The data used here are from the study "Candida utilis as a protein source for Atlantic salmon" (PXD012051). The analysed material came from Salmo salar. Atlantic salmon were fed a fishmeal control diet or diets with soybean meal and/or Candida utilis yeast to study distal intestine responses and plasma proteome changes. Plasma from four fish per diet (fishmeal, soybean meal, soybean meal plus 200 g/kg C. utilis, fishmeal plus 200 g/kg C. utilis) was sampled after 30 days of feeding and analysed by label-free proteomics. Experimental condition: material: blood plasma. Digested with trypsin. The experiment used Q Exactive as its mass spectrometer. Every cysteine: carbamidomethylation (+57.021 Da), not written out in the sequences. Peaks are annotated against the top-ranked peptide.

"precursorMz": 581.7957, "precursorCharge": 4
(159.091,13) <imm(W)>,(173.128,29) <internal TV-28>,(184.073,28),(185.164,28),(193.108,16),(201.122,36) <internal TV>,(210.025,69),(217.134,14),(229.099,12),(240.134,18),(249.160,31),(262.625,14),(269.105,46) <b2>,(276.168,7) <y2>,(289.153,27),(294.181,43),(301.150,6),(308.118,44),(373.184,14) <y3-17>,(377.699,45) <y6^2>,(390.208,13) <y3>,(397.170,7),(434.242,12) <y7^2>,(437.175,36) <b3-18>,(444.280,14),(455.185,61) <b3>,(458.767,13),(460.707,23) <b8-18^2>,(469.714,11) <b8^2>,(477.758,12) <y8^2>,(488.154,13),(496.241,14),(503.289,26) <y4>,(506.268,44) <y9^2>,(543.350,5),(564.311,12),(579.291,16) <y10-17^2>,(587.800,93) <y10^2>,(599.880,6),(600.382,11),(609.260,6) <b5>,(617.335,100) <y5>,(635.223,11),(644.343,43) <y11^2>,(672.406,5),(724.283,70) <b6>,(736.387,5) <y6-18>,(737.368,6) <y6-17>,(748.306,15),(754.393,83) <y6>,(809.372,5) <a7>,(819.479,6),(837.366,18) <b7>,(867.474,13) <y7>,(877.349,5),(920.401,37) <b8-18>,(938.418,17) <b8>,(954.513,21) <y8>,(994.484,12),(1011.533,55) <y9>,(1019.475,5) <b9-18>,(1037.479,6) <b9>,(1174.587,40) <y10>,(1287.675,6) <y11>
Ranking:
* HMWPGDLTVIYGSLHNLNTR | confident
Modified residues: none
Calculated monoisotopic mass: 2323.1532 Da
Mass error: +0.2 ppm
Source protein: Alpha-amylase (LOC100136478, A0ABM3EGJ1)
Location: 217-236
Taxon: Salmo salar
Precursor neutral mass: 2323.154 Da